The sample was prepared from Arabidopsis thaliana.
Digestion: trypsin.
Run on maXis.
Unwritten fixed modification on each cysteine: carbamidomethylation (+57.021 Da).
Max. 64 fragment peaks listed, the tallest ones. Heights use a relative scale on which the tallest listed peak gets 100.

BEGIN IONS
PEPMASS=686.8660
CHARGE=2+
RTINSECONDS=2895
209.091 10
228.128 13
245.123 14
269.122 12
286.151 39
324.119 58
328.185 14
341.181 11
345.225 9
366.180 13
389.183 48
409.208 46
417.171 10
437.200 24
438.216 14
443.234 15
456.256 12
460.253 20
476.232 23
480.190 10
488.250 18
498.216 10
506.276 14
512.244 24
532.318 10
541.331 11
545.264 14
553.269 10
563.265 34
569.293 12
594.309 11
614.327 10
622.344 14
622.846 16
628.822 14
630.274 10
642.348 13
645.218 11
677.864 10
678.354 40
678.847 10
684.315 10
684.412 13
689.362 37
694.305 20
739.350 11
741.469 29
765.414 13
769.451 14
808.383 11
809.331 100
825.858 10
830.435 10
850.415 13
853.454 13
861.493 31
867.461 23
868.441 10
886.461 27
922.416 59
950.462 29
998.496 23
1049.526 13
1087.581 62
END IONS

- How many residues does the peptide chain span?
  A total of 11 residues.

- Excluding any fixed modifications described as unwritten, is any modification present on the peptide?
  None.

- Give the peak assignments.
  506.276 y4 | 861.493 y7 | 1087.581 y9 | 622.344 y10²⁺ | 286.151 b2 | 512.244 b4 | 867.461 b7 | 998.496 b8 | 245.123 y2-NH3 | 269.122 b2-NH3 | 366.180 b3-NH3 | 677.864 p-H2O²⁺ | 678.354 p-NH3²⁺ | 622.846 y10²⁺ isotope

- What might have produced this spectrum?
  ERPELLEMLSR
Chance of being right: 99%